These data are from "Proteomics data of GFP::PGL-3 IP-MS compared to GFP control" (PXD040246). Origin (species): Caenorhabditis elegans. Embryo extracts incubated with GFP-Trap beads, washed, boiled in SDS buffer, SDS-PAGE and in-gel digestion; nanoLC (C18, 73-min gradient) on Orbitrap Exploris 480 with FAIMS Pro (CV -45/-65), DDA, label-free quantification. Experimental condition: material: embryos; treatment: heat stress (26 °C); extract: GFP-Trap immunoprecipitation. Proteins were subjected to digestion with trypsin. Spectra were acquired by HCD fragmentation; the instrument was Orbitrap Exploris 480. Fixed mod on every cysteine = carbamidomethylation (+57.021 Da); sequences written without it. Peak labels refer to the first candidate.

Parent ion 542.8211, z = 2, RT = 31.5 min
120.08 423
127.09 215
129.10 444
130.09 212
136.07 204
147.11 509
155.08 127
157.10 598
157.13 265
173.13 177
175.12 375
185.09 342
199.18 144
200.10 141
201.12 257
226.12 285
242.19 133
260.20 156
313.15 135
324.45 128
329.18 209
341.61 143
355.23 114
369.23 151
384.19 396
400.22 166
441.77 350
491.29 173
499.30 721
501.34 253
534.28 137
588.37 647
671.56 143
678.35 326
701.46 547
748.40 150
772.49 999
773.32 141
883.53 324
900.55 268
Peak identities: 147.11 = y1 +K, 260.20 = y2 +I, 501.34 = y5 +GAI, 588.37 = y6 +S, 701.46 = y7 +I, 772.49 = y8 +A, 900.55 = y9 +Q, 499.30 = y10 2+ +P, 185.09 = b2 +SP, 313.15 = b3 +Q, 384.19 = b4 +A, 129.10 = y1-H2O, 130.09 = y1-NH3, 242.19 = y2-H2O, 883.53 = y9-NH3, 441.77 = y9-H2O 2+, 157.10 = a2, 173.13 = int(IS-CO), 200.10 = int(QA), 201.12 = int(IS), 226.12 = int(PQ), 329.18 = int(AISG), 400.22 = int(QAIS)
Assignment: SPQAISGAIIK 0.99
Molecular formula: C48H85N13O15
Calculated mass: 1083.6288 Da
Precursor mass error: -1.1 ppm
Share of listed intensity explained: 71%
Protein's organism: Caenorhabditis elegans
Stretches of unproven order: G7-I9